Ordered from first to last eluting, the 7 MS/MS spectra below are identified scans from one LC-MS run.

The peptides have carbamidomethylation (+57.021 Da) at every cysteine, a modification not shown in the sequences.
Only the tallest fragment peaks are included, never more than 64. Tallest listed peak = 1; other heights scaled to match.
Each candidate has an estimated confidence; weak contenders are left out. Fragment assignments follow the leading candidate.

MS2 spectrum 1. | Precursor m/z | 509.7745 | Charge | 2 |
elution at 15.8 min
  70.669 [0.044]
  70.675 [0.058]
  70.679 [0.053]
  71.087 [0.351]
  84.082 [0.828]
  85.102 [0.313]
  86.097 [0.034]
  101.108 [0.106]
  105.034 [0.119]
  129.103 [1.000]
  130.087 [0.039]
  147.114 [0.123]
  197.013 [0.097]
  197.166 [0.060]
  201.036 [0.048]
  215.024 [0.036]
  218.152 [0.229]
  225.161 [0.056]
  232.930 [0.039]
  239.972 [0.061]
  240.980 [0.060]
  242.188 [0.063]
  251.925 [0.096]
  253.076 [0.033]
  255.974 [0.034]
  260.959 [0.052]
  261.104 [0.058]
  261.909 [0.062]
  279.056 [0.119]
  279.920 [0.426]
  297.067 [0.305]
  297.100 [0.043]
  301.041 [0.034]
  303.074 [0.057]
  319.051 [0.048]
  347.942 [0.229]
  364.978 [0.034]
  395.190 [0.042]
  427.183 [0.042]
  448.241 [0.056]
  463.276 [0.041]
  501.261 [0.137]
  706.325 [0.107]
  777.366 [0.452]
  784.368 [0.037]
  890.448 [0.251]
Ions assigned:
m/z 147.114: y1 +K
m/z 218.152: y2 +A
m/z 448.241: y4 +TE
m/z 706.325: y6 +EE
m/z 777.366: y7 +A
m/z 890.448: y8 +L
m/z 242.188: b2 +KL
m/z 129.103: y1-H2O
m/z 130.087: y1-NH3
m/z 225.161: b2-NH3
m/z 784.368: b7-NH3
m/z 101.108: a1
m/z 501.261: prec-NH3++
m/z 84.082: immonium K-NH3
m/z 86.097: immonium L/I
Top candidate: KLAEETEAK
Est. probability: 99%
Chemical formula: C43H75N11O17; Calculated monoisotopic mass: 1017.5342 Da; Bond coverage: 6 of 8

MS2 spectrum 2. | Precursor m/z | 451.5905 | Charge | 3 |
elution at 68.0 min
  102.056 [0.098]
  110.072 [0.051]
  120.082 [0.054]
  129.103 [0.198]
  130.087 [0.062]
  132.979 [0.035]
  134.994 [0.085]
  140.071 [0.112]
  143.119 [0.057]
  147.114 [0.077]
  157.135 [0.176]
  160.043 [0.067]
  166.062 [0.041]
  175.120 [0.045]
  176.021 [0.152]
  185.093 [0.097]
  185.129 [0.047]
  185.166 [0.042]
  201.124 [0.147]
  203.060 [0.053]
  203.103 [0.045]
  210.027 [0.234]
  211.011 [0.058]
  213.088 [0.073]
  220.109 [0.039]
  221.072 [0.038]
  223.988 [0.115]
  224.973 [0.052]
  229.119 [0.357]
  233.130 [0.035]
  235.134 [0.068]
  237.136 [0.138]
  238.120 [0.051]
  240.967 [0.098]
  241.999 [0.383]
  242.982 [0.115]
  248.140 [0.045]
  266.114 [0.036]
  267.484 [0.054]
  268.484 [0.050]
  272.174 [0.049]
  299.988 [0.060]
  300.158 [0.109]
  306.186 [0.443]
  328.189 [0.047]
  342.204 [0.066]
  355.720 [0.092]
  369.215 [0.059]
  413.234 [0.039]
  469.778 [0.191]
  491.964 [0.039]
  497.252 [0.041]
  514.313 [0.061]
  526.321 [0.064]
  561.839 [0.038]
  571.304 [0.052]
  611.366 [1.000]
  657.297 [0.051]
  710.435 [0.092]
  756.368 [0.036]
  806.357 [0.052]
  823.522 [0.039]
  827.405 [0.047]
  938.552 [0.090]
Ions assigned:
m/z 175.120: y1 +R
m/z 272.174: y2 +P
m/z 514.313: y4 +NK
m/z 611.366: y5 +P
m/z 306.186: y5++
m/z 710.435: y6 +V
m/z 355.720: y6++
m/z 823.522: y7 +L
m/z 938.552: y8 +D
m/z 469.778: y8++
m/z 526.321: y9++ +I
m/z 561.839: y10++ +A
m/z 213.088: b2-H2O
m/z 102.056: a1
m/z 203.103: a2
m/z 300.158: internal-AID
m/z 328.189: internal-DLV
m/z 342.204: internal-IDL
Top candidate: ETAIDLVPNKPR
Est. probability: 99%
Chemical formula: C59H101N17O19; Calculated monoisotopic mass: 1351.7460 Da; Bond coverage: 9 of 11

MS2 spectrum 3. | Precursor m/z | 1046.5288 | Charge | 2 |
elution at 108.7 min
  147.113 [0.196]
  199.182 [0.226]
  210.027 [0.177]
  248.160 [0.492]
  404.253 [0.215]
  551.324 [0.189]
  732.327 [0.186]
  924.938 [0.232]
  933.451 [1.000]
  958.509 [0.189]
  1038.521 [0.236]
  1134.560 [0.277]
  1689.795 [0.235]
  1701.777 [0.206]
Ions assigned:
m/z 147.113: y1 +K
m/z 248.160: y2 +T
m/z 404.253: y4 +GV
m/z 551.324: y5 +F
m/z 1134.560: y10
m/z 933.451: y16++
m/z 958.509: b8
m/z 924.938: y16-NH3++
m/z 1038.521: b9-NH3
m/z 199.182: a2
Top candidate: LLPAEYRDPEGNWFGVTK
Est. probability: 90%
Chemical formula: C97H142N24O28; Calculated monoisotopic mass: 2091.0425 Da; Bond coverage: 6 of 17

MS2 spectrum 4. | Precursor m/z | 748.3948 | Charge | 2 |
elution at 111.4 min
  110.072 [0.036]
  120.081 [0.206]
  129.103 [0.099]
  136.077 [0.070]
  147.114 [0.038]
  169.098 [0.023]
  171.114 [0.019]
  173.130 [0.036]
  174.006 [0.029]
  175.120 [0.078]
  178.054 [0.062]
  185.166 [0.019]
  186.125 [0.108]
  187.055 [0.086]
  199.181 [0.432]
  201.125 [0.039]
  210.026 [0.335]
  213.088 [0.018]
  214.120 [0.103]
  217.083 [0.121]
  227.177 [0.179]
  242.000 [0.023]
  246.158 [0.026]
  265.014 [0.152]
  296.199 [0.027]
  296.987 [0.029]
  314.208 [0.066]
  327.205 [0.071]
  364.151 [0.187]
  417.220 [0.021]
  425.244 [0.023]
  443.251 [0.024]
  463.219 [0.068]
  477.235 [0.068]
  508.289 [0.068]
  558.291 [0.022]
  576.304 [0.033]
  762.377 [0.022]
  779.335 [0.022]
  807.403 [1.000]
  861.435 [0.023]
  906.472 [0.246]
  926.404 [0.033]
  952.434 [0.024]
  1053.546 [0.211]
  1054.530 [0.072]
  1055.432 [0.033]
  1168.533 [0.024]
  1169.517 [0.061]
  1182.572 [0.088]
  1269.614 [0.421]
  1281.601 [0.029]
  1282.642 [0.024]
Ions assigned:
m/z 175.120: y1 +R
m/z 508.289: y4 +FVS
m/z 807.403: y7 +PSD
m/z 906.472: y8 +V
m/z 1053.546: y9 +F
m/z 1182.572: y10 +E
m/z 1269.614: y11 +S
m/z 227.177: b2 +LI
m/z 314.208: b3 +S
m/z 443.251: b4 +E
m/z 296.199: b3-H2O
m/z 425.244: b4-H2O
m/z 199.181: a2
m/z 173.130: internal-IS-CO
m/z 201.125: internal-IS
m/z 217.083: internal-SE
m/z 364.151: internal-SEF
m/z 463.219: internal-SEFV
m/z 477.235: internal-ISEF
m/z 120.081: immonium F
Top candidate: LISEFVPSDFVSR
Est. probability: 99%
Chemical formula: C69H106N16O21; Calculated monoisotopic mass: 1494.7718 Da; Bond coverage: 7 of 12

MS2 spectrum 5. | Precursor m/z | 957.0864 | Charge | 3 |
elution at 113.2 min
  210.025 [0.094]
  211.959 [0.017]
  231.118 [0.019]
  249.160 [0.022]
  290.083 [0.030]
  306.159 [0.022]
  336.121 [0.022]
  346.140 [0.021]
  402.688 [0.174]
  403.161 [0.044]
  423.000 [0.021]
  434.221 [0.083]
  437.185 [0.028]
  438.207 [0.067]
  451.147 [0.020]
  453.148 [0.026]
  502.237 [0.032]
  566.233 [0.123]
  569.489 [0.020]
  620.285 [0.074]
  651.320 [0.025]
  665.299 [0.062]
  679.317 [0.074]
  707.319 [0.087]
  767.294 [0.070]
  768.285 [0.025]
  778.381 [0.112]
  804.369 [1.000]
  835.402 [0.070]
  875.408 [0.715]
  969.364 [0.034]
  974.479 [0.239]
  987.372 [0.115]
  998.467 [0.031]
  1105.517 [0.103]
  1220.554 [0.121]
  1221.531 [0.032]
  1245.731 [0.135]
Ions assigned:
m/z 306.159: y2 +MR
m/z 434.221: y4 +GA
m/z 620.285: y6 +GE
m/z 707.319: y7 +S
m/z 804.369: y8 +P
m/z 402.688: y8++
m/z 875.408: y9 +A
m/z 438.207: y9++
m/z 974.479: y10 +V
m/z 1105.517: y11 +M
m/z 1220.554: y12 +D
m/z 437.185: b3 +IYC
m/z 566.233: b4 +E
m/z 679.317: b5 +L
m/z 778.381: b6 +V
m/z 835.402: b7 +G
m/z 998.467: b8 +Y
m/z 249.160: a2
m/z 651.320: a5
m/z 231.118: internal-MV
m/z 290.083: internal-CE
m/z 336.121: internal-DGY
m/z 451.147: internal-DGYD
m/z 453.148: internal-YCE
m/z 502.237: internal-CELV
Top candidate: IYCELVGYGATSDGYDMVAPSGEGAMR
Est. probability: 99%
Chemical formula: C122H185N31O43S3; Calculated monoisotopic mass: 2868.2405 Da; Bond coverage: 15 of 26

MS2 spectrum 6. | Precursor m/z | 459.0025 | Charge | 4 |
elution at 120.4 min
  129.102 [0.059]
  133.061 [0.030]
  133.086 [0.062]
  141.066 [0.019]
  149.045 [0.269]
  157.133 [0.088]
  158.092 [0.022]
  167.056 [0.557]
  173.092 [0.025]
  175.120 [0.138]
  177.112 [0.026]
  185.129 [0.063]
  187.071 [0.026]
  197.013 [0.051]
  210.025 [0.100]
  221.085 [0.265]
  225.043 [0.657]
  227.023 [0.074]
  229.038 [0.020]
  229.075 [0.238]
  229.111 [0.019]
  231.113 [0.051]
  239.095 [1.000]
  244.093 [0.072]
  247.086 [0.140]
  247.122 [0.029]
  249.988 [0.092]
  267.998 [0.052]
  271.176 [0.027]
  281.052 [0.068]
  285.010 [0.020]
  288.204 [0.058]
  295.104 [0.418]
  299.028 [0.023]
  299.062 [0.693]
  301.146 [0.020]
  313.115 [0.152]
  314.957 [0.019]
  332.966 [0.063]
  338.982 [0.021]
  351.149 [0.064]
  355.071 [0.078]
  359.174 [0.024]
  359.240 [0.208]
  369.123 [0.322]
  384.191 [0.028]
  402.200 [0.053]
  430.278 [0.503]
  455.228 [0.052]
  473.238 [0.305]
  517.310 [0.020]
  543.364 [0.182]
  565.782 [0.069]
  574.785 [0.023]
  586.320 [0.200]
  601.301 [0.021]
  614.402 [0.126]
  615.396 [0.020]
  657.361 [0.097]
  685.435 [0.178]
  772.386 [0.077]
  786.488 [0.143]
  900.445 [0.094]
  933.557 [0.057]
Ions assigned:
m/z 175.120: y1 +R
m/z 288.204: y2 +I
m/z 359.240: y3 +A
m/z 430.278: y4 +A
m/z 543.364: y5 +I
m/z 614.402: y6 +A
m/z 685.435: y7 +A
m/z 786.488: y8 +T
m/z 933.557: y9 +F
m/z 402.200: b4
m/z 473.238: b5 +A
m/z 586.320: b6 +L
m/z 657.361: b7 +A
m/z 772.386: b8 +D
m/z 900.445: b9 +Q
m/z 574.785: b11++ +FT
m/z 158.092: y1-NH3
m/z 271.176: y2-NH3
m/z 384.191: b4-H2O
m/z 455.228: b5-H2O
m/z 565.782: b11-H2O++
m/z 601.301: b12-H2O++
Top candidate: KGDTALADQFTAAIAAIR
Est. probability: 99%
Chemical formula: C80H133N23O26; Calculated monoisotopic mass: 1831.9792 Da; Bond coverage: 14 of 17

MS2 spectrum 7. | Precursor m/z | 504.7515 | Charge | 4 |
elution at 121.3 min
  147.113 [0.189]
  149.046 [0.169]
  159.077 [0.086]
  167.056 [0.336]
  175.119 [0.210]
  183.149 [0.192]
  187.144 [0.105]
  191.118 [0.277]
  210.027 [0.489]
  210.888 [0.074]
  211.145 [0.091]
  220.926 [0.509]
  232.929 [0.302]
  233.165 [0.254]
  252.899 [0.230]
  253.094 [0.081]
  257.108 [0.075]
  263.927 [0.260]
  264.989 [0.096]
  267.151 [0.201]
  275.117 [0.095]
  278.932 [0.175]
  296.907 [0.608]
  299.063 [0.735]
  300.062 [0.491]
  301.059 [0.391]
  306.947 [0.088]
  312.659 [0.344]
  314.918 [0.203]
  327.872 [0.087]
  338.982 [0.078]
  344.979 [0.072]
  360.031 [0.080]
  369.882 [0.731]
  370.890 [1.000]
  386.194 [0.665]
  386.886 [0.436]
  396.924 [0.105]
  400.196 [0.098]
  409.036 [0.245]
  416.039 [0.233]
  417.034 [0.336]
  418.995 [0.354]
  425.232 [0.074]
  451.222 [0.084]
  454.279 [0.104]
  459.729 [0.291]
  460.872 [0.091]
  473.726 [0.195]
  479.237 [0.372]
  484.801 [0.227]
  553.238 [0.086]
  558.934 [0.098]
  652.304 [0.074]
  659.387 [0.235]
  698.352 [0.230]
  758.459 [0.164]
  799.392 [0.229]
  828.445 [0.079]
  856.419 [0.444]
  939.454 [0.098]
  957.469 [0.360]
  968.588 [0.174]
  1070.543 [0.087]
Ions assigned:
m/z 147.113: y1 +K
m/z 454.279: y4 +HGI
m/z 698.352: y6 +DE
m/z 799.392: y7 +T
m/z 856.419: y8 +G
m/z 957.469: y9 +T
m/z 479.237: y9++
m/z 1070.543: y10 +L
m/z 253.094: b2 +HD
m/z 553.238: b5 +GKD
m/z 652.304: b6 +V
m/z 400.196: b7++ +F
m/z 473.726: b8++ +F
m/z 939.454: y9-H2O
Top candidate: HDGKDVFFLTGTDEHGIK
Est. probability: 99%
Chemical formula: C90H134N24O29; Calculated monoisotopic mass: 2014.9749 Da; Bond coverage: 11 of 17

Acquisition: Protein cleavage by trypsin. Instrument: Q Exactive.